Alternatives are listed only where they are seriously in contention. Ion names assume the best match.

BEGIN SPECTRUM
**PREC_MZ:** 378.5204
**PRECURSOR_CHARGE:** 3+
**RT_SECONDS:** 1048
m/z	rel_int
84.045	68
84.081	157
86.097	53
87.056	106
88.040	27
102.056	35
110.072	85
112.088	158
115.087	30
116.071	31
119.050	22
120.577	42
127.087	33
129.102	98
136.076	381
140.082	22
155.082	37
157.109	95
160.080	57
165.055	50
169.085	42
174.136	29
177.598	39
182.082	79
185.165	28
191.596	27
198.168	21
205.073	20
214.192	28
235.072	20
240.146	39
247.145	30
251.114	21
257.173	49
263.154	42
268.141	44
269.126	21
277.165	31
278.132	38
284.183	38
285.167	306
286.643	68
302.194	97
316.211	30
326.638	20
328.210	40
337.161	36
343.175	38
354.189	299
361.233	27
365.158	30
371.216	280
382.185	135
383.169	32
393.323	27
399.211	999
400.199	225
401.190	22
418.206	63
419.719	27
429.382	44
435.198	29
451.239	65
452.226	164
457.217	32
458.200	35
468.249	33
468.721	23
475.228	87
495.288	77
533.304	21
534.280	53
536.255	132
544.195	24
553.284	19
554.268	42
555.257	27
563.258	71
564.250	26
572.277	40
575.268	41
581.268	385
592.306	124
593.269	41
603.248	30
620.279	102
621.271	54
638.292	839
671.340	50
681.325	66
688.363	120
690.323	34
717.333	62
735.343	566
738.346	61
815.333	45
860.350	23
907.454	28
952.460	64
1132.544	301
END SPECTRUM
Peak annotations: 182.082 y1 +Y, 452.226 y3 +RN, 581.268 y4 +E, 638.292 y5 +G, 735.343 y6 +P, 285.167 b2 +RQ, 399.211 b3 +N, 553.284 b5 +PG, 419.719 b7^2+ +ER, 435.198 y3-17, 563.258 y4-18, 620.279 y5-18, 717.333 y6-18, 268.141 b2-17, 382.185 b3-17, 191.596 b3-17^2+, 536.255 b5-17, 257.173 a2, 371.216 a3, 127.087 internal-PG-28, 155.082 internal-PG, 269.126 internal-NPG, 343.175 internal-GER, 457.217 internal-GERN, 554.268 internal-PGERN, 84.045 E-18 immonium, 87.056 N immonium, 102.056 E immonium, 112.088 R-17 immonium, 136.076 Y immonium
Hits:
1. RQNPGERNY - confident
Mods: none
Explained intensity: 58%
Protein match: Unconventional myosin-X (MYO10, Q9HD67)
Organism: Homo sapiens

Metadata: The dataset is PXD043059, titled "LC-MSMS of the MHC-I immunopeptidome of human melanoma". Species of origin: Homo sapiens. The sample: extract: MHC class I immunoprecipitated peptides. Protease digestion: not performed. Instrument of acquisition: orbitrap.